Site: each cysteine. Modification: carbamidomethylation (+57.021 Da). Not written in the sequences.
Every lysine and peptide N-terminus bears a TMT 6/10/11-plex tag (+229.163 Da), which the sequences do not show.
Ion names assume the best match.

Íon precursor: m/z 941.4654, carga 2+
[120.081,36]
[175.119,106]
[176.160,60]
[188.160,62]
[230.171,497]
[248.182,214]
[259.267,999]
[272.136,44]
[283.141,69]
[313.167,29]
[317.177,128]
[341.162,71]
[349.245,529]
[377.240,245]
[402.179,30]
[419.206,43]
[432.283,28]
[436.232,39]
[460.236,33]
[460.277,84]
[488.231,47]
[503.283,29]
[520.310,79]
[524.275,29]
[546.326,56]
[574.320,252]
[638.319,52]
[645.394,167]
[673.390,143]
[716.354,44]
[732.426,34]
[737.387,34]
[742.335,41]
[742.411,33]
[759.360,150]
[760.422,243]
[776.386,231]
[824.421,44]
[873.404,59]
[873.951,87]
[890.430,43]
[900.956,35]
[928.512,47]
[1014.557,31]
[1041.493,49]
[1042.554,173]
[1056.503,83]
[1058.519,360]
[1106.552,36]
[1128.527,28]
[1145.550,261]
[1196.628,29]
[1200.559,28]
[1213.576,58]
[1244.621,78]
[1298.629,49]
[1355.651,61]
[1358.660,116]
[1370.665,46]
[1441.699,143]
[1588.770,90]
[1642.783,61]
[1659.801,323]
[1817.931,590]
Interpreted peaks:
  175.119 y1+
  436.232 y3+
  776.386 y6+
  890.430 y7+
  1058.519 y9+
  1145.550 y10+
  1244.621 y11+
  1358.660 y12+
  377.240 b1+
  524.275 b2+
  638.319 b3+
  737.387 b4+
  824.421 b5+
  1106.552 b8+
  272.136 y2-NH3+
  419.206 y3-NH3+
  759.360 y6-NH3+
  873.404 y7-NH3+
  1041.493 y9-NH3+
  1128.527 y10-NH3+
  1441.699 y13-CH4SO+
  460.277 b2-CH4SO+
  574.320 b3-CH4SO+
  673.390 b4-CH4SO+
  760.422 b5-CH4SO+
  928.512 b7-CH4SO+
  1042.554 b8-CH4SO+
  1196.628 b10-CH4SO+
  349.245 a1+
  283.141 internal-PAN
  341.162 internal-PGW
  488.231 internal-PGWF
  120.081 imm. F
  230.171 whole tag
Ranked matches:
- FM(+15.99)NVSPANPGWFNR | 99%
Modifications: oxidation on M2 | Calculated mass: 1880.9195 Da | Precursor mass error: -1.7 ppm | Cleavages seen: 9 of 13 | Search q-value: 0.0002 | Protein match: Transketolase (tkt, P45694) | Protein positions: 45-58 | Taxon: Bacillus subtilis | Measured neutral mass: 1880.916 Da

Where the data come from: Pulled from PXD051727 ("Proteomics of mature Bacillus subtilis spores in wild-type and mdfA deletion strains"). Taxonomy: Bacillus subtilis PY79. Conditions of this sample: strain: PY79; material: mature spores; extract: high pH reversed-phase peptide fraction; fraction: 8. The enzyme used for digestion was trypsin. Acquisition instrument: Orbitrap Fusion.